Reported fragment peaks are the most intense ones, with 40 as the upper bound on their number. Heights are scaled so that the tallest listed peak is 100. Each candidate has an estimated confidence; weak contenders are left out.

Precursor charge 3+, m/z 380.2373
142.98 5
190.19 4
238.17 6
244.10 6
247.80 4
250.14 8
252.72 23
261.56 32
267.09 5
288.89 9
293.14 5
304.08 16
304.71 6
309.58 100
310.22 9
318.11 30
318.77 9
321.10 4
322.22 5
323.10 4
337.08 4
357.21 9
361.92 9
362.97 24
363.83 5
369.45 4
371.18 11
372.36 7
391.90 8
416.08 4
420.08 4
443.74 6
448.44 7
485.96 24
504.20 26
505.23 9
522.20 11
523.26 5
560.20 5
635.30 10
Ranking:
* (cam)-THILLFLPK: 30%
* TH(cam)ILLFLPK: 15%
Annotated peaks (best match): 244.10 = y2, 252.72 = y4²⁺ or b4-H2O²⁺, 261.56 = b4²⁺, 309.58 = y5²⁺ or b5-H2O²⁺, 318.11 = b5²⁺, 357.21 = y3, 391.90 = b6²⁺, 448.44 = b7²⁺, 504.20 = y4, 505.23 = y4 M+1, 522.20 = b4, 523.26 = b4 M+1, 635.30 = b5

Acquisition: Peptides were generated by digestion with trypsin. Ions fragmented via CID. MS2 resolution: low (0.5 m/z tolerance).